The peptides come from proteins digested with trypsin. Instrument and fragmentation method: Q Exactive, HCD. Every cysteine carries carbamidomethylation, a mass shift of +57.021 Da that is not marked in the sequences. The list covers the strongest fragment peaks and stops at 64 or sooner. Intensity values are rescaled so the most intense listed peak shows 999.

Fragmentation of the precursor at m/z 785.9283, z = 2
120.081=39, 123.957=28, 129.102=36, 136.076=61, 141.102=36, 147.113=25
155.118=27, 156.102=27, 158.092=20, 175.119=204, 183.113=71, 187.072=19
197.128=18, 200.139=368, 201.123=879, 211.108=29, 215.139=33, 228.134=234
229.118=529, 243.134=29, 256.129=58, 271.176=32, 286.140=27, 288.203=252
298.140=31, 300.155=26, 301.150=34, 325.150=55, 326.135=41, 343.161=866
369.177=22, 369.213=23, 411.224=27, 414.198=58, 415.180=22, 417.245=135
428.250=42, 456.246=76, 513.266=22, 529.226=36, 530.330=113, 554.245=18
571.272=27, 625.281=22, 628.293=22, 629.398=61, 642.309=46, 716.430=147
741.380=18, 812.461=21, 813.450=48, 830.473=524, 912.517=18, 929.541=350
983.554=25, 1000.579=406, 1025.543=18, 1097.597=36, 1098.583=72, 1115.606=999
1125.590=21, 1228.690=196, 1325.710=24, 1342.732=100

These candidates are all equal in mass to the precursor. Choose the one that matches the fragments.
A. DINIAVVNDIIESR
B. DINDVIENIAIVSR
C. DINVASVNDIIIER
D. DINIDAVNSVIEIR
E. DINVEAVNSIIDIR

D
The matched b and y ions number 7 for A, 5 for B, 8 for C, 18 for D and 14 for E.

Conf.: high, 99%
Peak labels:
158.092  y1-NH3
175.119  y1
187.072  int DA
200.139  int IN-CO
201.123  a2
211.108  b2-H2O
215.139  int IE-CO
228.134  int IN
229.118  b2
243.134  int IE
271.176  y2-NH3
286.140  int DAV
288.203  y2
300.155  int IDA
301.150  int VNS
325.150  b3-H2O
326.135  b3-NH3
343.161  b3
414.198  int NIDA
417.245  y3
428.250  a4
456.246  b4
530.330  y4
554.245  b5-NH3
571.272  b5
625.281  b6-NH3
629.398  y5
642.309  b6
716.430  y6
741.380  b7
812.461  y7-H2O
813.450  y7-NH3
830.473  y7
912.517  y8-NH3
929.541  y8
983.554  y9-NH3
1000.579  y9
1097.597  y10-H2O
1098.583  y10-NH3
1115.606  y10
1228.690  y11
1325.710  y12-NH3
1342.732  y12